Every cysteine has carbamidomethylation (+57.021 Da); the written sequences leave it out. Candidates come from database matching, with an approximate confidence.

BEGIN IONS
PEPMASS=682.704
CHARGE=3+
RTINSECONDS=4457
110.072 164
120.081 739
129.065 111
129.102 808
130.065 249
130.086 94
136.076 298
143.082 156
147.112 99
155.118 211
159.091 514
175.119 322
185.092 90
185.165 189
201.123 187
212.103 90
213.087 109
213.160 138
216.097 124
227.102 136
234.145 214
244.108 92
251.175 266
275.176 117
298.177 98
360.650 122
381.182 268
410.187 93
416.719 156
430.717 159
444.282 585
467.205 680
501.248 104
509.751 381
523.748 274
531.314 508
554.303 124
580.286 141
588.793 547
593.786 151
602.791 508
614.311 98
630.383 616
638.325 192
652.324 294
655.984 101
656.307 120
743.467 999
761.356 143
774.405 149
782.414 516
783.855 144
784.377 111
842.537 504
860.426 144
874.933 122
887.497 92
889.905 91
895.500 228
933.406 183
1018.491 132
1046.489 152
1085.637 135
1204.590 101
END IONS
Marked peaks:
743.47  y7
129.10  y1-H2O
630.38  y6
444.28  y4
159.09  W immonium
602.79  b11^2
531.31  y5
842.54  y8
509.75  b10^2
652.32  b12^2
381.18  b7^2
234.15  y2
185.17  int VL-CO
201.12  int VT
110.07  H immonium
430.72  b8^2
593.79  b11-H2O^2
860.43  b8
761.36  b7
213.16  int VL
227.10  int PE
1085.64  y10
1018.49  b10
147.11  y1
298.18  int SPL
614.31  b6-H2O
130.09  y1-NH3
244.11  int GW
185.09  int SP
Call: [+26.0157]-GGPEKHEVTGWVLVSPLSK, probability 30%
Measured neutral mass: 2045.090 Da

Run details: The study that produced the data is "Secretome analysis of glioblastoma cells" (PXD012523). The sample was taken from Homo sapiens. Conditions of this sample: strain: LN308 glioblastoma cell line; material: conditioned medium (secretome); medium: serum-free DMEM; extract: ethanol-precipitated proteins, tryptic digest. Protein cleavage by trypsin. Data were collected with HCD fragmentation on Q Exactive.